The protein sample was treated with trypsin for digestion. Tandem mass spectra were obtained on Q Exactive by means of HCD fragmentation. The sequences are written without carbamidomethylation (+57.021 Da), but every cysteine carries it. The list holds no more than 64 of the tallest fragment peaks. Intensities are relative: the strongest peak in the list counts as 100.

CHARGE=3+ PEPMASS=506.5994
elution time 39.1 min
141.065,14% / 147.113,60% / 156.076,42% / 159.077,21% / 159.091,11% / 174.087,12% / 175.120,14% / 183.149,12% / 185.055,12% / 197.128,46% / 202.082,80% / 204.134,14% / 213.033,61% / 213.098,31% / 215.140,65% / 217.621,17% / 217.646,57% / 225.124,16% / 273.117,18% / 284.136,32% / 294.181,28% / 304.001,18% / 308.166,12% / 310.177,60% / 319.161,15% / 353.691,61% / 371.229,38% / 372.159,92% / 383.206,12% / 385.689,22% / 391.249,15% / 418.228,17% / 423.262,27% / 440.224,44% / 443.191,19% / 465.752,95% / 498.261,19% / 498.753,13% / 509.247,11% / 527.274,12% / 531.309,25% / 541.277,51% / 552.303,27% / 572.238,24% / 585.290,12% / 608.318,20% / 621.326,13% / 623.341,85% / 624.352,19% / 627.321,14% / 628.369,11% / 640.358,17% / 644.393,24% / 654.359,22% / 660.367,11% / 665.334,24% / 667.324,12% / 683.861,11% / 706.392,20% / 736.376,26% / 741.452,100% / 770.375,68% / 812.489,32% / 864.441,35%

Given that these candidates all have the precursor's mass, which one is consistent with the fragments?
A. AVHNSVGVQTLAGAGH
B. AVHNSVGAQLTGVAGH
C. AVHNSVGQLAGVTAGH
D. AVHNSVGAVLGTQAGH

Selected: B, AVHNSVGAQLTGVAGH. Count the b and y ions that match: 7 for A, 13 for B, 8 for C and 9 for D.

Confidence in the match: 0.99
Matched peaks: {"y1": 156.076, "y2": 213.098, "y3": 284.136, "b3": 308.166, "y4": 383.206, "y9-H2O^2": 418.228, "y5": 440.224, "b5": 509.247, "y6": 541.277, "b6": 608.318, "y7": 654.359, "b7": 665.334, "b8": 736.376, "b9": 864.441}
Likely co-fragmented peptide: SNAPILVDGK (2+, m/z 507.29): y1 147.113, b2 202.082, y2 204.134, b3 273.117, y3 319.161, y7 741.452, y8 812.489